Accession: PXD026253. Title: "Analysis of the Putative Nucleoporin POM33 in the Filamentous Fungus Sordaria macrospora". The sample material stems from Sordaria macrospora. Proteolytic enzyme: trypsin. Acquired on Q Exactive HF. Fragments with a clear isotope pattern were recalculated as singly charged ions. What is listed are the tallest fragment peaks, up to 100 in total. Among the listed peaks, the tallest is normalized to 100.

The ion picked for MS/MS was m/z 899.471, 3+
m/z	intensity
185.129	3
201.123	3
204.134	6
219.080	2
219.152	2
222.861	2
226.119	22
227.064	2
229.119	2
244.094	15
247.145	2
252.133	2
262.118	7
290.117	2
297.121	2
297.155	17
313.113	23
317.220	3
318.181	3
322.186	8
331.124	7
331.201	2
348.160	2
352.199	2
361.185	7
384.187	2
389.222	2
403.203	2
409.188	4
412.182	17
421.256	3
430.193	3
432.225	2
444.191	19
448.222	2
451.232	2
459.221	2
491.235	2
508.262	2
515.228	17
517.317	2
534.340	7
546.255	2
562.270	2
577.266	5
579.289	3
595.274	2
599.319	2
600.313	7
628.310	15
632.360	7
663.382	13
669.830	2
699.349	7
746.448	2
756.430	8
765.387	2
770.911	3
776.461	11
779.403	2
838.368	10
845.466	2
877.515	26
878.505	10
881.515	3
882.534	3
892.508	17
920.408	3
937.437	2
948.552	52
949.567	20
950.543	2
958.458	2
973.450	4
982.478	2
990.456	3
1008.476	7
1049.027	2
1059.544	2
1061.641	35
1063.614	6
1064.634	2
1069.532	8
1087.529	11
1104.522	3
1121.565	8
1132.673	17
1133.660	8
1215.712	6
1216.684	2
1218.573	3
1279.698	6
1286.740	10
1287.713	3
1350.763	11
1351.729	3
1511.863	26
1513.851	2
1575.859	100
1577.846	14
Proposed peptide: DQSVFNFVAIPQAM(+15.99)AIATLELVFR (99%)
Mods: oxidation on M14
Cleavages seen: 19 of 23
Protein match: Squalene synthase (SMACR_07413, A0A8S8ZKQ9)
Position in protein: 292-315
Peak annotations: internal-AI at 185.129, internal-AM(+15.99) at 219.080, internal-PQ at 226.119, b2-NH3 at 227.064, b2 at 244.094, internal-VF at 247.145, internal-FN at 262.118, internal-AM(+15.99)A at 290.117, internal-PQA at 297.155, b3-H2O at 313.113, internal-FVA at 318.181, y2 at 322.186, b3 at 331.124, internal-VFN at 361.185, internal-AM(+15.99)AI at 403.203, internal-FNF at 409.188, b4-H2O at 412.182, y3 at 421.256, b4 at 430.193, internal-NFVA at 432.225, internal-PQAM(+15.99) at 444.191, internal-SVFN at 448.222, internal-PQAM(+15.99)A at 515.228, y4-NH3 at 517.317, y4 at 534.340, b5 at 577.266, internal-PQAM(+15.99)AI at 628.310, y5 at 663.382, y6 at 776.461, b7 at 838.368, y7 at 877.515, b8-NH3 at 920.408, b8 at 937.437, y8 at 948.552, b9-H2O at 990.456, b9 at 1008.476, y9 at 1061.641, b10-NH3 at 1104.522, b10 at 1121.565, y10 at 1132.673, y11-CH4SO at 1215.712, y11 at 1279.698, y12-CH4SO at 1286.740, y12 at 1350.763, y14-CH4SO at 1511.863, y14 at 1575.859